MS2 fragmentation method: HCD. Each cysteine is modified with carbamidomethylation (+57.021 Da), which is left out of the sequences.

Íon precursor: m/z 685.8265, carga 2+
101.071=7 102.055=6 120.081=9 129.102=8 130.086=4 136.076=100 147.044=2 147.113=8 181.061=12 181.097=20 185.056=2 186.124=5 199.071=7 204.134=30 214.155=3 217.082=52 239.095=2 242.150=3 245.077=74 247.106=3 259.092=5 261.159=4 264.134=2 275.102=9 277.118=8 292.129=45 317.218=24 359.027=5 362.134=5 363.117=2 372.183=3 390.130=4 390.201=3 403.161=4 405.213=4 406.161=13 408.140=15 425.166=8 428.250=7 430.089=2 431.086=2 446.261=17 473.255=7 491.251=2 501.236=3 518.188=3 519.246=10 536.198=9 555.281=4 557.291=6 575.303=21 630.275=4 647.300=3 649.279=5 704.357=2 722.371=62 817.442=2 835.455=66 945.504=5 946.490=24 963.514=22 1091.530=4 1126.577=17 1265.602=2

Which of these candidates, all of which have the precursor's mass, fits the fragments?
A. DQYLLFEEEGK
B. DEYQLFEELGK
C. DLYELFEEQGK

Answer: B

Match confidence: firm
Assignments: 101.071: immonium Q, 102.055: immonium E, 120.081: immonium F, 129.102: y1-H2O, 130.086: y1-NH3, 136.076: immonium Y, 147.113: y1, 186.124: y2-H2O, 204.134: y2, 214.155: int. QL-CO, 217.082: a2, 242.150: int. QL, 245.077: b2, 259.092: int. EE, 261.159: int. LF, 264.134: int. YQ-CO, 277.118: int. FE, 292.129: int. YQ, 317.218: y3, 390.130: b3-H2O, 390.201: int. LFE, 405.213: int. YQL, 406.161: int. FEE, 408.140: b3, 428.250: y4-H2O, 446.261: y4, 473.255: y8-H2O++, 518.188: b4-H2O, 519.246: int. LFEE, 536.198: b4, 555.281: y9-NH3++, 557.291: y5-H2O, 575.303: y5, 649.279: b5, 704.357: y6-H2O, 722.371: y6, 817.442: y7-H2O, 835.455: y7, 945.504: y8-H2O, 946.490: y8-NH3, 963.514: y8, 1126.577: y9